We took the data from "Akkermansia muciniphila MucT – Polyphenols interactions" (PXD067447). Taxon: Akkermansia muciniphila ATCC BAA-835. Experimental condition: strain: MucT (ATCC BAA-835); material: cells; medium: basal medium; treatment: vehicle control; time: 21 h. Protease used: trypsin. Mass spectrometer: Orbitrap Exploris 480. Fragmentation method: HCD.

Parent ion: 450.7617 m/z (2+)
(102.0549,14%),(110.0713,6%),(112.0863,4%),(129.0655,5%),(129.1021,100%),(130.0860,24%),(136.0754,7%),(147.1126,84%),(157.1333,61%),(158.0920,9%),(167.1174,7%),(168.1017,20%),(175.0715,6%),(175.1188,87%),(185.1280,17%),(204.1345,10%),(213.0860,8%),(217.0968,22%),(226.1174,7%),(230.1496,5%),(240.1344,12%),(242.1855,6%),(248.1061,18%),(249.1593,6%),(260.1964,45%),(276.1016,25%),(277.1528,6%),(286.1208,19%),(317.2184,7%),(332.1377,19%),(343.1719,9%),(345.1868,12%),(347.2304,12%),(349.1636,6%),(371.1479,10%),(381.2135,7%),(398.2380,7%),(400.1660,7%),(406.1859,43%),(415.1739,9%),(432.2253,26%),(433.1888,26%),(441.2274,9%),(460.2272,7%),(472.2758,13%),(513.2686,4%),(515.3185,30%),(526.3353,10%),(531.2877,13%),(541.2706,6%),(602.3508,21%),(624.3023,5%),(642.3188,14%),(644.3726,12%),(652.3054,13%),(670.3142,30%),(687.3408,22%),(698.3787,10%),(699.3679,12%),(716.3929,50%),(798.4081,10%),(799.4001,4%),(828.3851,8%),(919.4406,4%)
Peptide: ALNSPTLGK
Estimated confidence: confident
Competing matches: none
Modified residues: none; Calculated monoisotopic mass: 899.5076 Da; Precursor mass error: +1.3 ppm; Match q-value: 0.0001; From protein: Adenine DNA glycosylase (Amuc_1972, B2UNR9); Organism: Akkermansia muciniphila; Observed mass: 899.509 Da; Order not shown by the fragments: A1-L2, P5-T6
Peak labels: y1 147.1126, y2 204.1345, y3 317.2184, y5 515.3185, y6 602.3508, y7 716.3929, b2 185.1280, y1-H2O 129.1021, y1-NH3 130.0860, y5-H2O(2+) 249.1593, y7-H2O 698.3787, y7-NH3 699.3679, b2-H2O 167.1174, a2 157.1333